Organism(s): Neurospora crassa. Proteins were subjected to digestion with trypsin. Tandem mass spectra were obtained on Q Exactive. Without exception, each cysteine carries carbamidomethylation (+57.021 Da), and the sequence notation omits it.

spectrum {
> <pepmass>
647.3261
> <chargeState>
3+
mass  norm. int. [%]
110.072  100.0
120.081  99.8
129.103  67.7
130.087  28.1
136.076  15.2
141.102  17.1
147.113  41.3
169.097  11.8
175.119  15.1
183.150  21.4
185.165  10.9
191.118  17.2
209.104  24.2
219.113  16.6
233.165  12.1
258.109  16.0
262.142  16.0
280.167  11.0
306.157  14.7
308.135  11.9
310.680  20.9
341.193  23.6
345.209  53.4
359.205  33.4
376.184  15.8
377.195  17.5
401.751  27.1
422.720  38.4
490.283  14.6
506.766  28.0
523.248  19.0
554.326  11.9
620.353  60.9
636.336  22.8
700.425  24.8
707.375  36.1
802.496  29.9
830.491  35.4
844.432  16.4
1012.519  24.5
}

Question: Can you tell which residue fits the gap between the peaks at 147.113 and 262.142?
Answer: Measured gap 115.029 versus residue mass 115.027: a match to aspartate (D).

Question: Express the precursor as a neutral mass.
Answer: 1938.956 Da. Working: subtract the proton mass 1.00728 from the m/z, then multiply by 3.

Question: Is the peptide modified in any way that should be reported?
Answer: Yes. To report: phosphorylation on S6.

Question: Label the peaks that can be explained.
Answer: 110.072: immonium H | 120.081: immonium F | 129.103: y1-18 | 130.087: y1-17 | 141.102: int PA-28 | 147.113: y1 | 169.097: int PA | 209.104: int AH | 262.142: y2 | 306.157: int PAH | 310.680: b6-98(2+) | 341.193: b3 | 359.205: b7-98(2+) | 376.184: y3 | 377.195: int PAHA | 422.720: y7(2+) | 506.766: y9(2+) | 523.248: y4 | 620.353: b6-98 | 636.336: y5 | 707.375: y6 | 830.491: b8-98 | 844.432: y7 | 1012.519: y9

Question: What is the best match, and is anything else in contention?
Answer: PSRPLS(ph)PLPAHALFNDK (0.90)

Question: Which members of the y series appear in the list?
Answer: y1, y2, y3, y4, y5, y6, y7 and y9.